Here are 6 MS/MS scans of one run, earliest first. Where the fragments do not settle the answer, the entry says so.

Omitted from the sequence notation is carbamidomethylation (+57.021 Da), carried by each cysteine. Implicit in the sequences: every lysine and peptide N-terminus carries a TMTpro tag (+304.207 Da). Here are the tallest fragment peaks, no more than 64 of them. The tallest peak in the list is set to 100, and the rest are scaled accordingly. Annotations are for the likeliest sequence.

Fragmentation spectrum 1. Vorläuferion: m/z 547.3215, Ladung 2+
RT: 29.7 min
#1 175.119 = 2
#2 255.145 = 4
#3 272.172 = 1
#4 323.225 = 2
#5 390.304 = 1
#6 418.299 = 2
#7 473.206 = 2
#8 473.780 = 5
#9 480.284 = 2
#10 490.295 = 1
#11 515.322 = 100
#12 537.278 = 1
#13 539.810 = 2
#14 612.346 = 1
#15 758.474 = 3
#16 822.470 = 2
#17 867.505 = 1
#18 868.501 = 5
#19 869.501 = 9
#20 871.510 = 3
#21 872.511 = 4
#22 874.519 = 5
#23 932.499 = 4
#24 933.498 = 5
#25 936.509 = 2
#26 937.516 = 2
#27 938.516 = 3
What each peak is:
175.12 → y1 +R
272.17 → y2 +P
418.30 → b1 +L
822.47 → b5
255.15 → y2-NH3
612.35 → y6-CH4SO
758.47 → b5-CH4SO
390.30 → a1
515.32 → precursor-CH4SO^2+
Peptide call: LM[+15.9949]SVAPR
Certainty: 55%
Competing matches: none close

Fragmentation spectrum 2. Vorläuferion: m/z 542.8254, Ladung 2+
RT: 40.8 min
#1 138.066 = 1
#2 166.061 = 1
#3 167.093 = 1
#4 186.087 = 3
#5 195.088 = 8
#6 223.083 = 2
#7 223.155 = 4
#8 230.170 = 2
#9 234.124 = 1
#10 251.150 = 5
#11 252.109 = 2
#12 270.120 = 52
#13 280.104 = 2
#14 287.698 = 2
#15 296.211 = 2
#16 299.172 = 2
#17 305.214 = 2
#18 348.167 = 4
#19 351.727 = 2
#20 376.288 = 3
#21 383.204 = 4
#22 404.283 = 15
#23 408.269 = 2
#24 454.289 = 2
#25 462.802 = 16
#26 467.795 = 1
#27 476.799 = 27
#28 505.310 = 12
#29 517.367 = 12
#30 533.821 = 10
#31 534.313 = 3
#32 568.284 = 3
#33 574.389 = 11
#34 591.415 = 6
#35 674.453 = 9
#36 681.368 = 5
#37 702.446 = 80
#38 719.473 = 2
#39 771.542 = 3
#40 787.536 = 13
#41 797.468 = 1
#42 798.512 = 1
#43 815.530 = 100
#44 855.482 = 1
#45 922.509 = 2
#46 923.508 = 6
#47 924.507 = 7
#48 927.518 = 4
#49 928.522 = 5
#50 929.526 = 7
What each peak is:
270.12 → y3 +HGG
383.20 → y4 +L
568.28 → y6 +GQ
681.37 → y7 +L
404.28 → b1 +V
517.37 → b2 +L
574.39 → b3 +G
702.45 → b4 +Q
815.53 → b5 +L
476.80 → b6^2+ +H
505.31 → b7^2+ +G
252.11 → y3-H2O
467.80 → b6-H2O^2+
376.29 → a1
674.45 → a4
787.54 → a5
533.82 → precursor-H2O^2+
534.31 → precursor-NH3^2+
167.09 → int HG-CO
186.09 → int GQ
195.09 → int HG
223.16 → int LH-CO
251.15 → int LH
299.17 → int LGQ
305.21 → intact tag
Peptide call: VLGQLHGG
Certainty: 99%
Competing matches: none close
Precursor error: +0.1 ppm | Share of listed intensity explained: 82% | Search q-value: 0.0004

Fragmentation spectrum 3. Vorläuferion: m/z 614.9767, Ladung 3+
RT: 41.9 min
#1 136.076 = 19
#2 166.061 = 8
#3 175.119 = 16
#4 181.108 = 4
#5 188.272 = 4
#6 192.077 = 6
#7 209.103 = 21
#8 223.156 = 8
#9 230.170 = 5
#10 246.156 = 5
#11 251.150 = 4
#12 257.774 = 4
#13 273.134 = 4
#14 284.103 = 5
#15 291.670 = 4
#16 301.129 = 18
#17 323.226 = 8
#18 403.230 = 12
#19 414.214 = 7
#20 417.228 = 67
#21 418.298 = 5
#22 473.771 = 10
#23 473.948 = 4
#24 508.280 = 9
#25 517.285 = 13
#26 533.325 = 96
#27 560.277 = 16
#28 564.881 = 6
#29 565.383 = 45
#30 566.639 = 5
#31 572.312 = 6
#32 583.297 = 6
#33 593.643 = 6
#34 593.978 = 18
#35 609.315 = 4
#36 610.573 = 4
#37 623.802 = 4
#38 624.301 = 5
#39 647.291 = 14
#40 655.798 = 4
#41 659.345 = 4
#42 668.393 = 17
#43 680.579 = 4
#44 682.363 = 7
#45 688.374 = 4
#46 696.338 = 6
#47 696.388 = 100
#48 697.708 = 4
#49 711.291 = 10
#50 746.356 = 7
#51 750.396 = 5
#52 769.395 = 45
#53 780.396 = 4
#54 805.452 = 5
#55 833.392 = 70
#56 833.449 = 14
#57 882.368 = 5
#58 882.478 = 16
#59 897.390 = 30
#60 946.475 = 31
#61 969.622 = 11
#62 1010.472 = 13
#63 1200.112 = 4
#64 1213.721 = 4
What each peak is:
175.12 → y1 +R
711.29 → y5
897.39 → y7 +SV
1010.47 → y8 +I
655.80 → y10^2+ +YH
418.30 → b1 +L
533.33 → b2 +D
696.39 → b3 +Y
833.45 → b4 +H
417.23 → b4^2+
473.77 → b5^2+ +I
517.29 → b6^2+ +S
647.29 → y10-NH3^2+
508.28 → b6-H2O^2+
668.39 → a3
805.45 → a4
223.16 → int HI-CO
251.15 → int HI
273.13 → int YH-CO
301.13 → int YH
414.21 → int YHI
136.08 → imm. Y
Peptide call: LDYHISVQNM[+31.9898]MR
Certainty: 65%
Competing matches: LDYHISVQNMM[+31.9898]R (20%)
Localization is not certain.

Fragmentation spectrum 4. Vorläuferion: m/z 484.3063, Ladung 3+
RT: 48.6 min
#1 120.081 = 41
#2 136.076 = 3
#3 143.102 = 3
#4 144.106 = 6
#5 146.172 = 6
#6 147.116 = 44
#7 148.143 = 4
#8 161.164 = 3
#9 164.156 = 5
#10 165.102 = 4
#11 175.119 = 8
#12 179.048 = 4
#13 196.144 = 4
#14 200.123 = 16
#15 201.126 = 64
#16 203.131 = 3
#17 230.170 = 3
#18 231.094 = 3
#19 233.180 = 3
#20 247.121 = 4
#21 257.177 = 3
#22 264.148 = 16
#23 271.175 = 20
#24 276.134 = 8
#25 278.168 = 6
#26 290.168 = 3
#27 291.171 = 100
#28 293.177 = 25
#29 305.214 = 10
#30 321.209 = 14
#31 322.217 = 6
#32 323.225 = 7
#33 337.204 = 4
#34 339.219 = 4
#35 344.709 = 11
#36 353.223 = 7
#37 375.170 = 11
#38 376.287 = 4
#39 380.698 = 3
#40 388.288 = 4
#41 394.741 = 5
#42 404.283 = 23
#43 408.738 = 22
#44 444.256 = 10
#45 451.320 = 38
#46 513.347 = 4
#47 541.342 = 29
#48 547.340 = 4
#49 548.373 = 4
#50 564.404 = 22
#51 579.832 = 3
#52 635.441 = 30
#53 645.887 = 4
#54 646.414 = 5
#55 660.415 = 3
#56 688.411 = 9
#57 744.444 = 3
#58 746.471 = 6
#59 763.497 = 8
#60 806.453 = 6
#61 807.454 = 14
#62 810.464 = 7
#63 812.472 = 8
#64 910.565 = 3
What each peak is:
451.32 → y1 +K
564.40 → y2 +L
635.44 → y3 +A
763.50 → y4 +Q
910.57 → y5 +F
404.28 → b1 +V
541.34 → b2 +H
271.18 → b2^2+
688.41 → b3 +F
344.71 → b3^2+
408.74 → b4^2+ +Q
444.26 → b5^2+ +A
746.47 → y4-NH3
376.29 → a1
513.35 → a2
660.42 → a3
120.08 → imm. F
305.21 → intact tag
Peptide call: VHFQALK
Certainty: 99%
Competing matches: none close
Precursor error: +1.2 ppm | Share of listed intensity explained: 38% | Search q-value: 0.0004

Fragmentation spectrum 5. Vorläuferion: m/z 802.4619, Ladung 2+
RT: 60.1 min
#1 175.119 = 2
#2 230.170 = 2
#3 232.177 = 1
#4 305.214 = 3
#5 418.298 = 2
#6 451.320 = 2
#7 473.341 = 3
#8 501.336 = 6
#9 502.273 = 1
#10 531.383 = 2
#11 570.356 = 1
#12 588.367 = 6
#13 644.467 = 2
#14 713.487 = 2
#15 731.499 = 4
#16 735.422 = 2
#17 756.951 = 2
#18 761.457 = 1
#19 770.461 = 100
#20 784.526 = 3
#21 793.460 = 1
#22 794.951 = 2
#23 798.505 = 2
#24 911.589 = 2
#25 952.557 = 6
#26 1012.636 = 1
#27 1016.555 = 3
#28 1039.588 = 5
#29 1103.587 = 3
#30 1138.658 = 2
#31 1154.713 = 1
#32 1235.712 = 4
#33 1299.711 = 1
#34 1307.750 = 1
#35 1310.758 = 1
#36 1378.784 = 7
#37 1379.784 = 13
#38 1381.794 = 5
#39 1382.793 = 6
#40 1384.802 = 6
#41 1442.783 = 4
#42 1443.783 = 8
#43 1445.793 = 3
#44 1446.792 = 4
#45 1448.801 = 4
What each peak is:
175.12 → y1 +R
1016.56 → y10
1103.59 → y11 +S
501.34 → b2 +PV
588.37 → b3 +S
798.51 → b5 +PL
911.59 → b6 +L
1012.64 → b7 +T
1154.71 → b9 +AA
952.56 → y10-CH4SO
1039.59 → y11-CH4SO
1138.66 → y12-CH4SO
570.36 → b3-H2O
473.34 → a2
770.46 → precursor-CH4SO^2+
793.46 → precursor-H2O^2+
305.21 → intact tag
Peptide call: PVSPLLTAAGM[+15.9949]AR
Certainty: 90%
Competing matches: none close
Precursor error: +0.3 ppm | Share of listed intensity explained: 61% | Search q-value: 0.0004

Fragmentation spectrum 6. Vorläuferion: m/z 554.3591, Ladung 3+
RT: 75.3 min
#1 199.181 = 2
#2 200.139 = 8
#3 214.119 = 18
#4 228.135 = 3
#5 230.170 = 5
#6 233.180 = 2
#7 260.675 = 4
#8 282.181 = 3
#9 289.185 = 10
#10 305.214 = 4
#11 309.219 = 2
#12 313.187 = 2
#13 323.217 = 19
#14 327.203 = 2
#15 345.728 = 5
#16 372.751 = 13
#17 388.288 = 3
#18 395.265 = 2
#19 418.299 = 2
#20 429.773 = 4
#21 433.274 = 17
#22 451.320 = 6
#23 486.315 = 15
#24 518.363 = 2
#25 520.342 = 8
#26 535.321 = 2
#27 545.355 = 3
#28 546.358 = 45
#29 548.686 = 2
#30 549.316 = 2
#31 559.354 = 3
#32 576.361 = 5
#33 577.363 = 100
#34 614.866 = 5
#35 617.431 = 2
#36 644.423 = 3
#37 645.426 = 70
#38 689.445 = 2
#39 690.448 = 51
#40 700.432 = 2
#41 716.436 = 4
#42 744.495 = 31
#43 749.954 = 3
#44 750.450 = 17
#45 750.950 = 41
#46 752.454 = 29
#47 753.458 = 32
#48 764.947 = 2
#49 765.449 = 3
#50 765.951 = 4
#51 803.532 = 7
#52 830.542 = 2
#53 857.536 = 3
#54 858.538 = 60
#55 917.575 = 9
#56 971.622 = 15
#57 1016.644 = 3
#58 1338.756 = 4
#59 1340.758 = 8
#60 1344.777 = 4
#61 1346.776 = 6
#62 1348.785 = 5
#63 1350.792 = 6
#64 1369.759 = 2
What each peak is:
451.32 → y1 +K
520.34 → y2 +S[-18.0106]
260.68 → y2^2+
577.36 → y3 +G
289.19 → y3^2+
690.45 → y4 +L
345.73 → y4^2+
803.53 → y5 +L
917.58 → y6 +N
1016.64 → y7 +V
433.27 → b1 +Q
546.36 → b2 +I
645.43 → b3 +V
744.50 → b4 +V
858.54 → b5 +N
971.62 → b6 +L
559.35 → y3-H2O
518.36 → a2
617.43 → a3
830.54 → a5
548.69 → precursor-NH3^3+
200.14 → int NL-CO
214.12 → int VN
228.14 → int NL
313.19 → int VVN
327.20 → int VNL
305.21 → intact tag
Peptide call: QIVVNLLGS[-18.0106]K
Certainty: 90%
Competing matches: none close
Precursor error: +1.3 ppm | Share of listed intensity explained: 64% | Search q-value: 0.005

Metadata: The sample was obtained from Mus musculus. Sample conditions: extract: streptavidin-enriched biotinylated proteins; fraction: fraction 11. Protease: trypsin. Precursor fragmentation: HCD.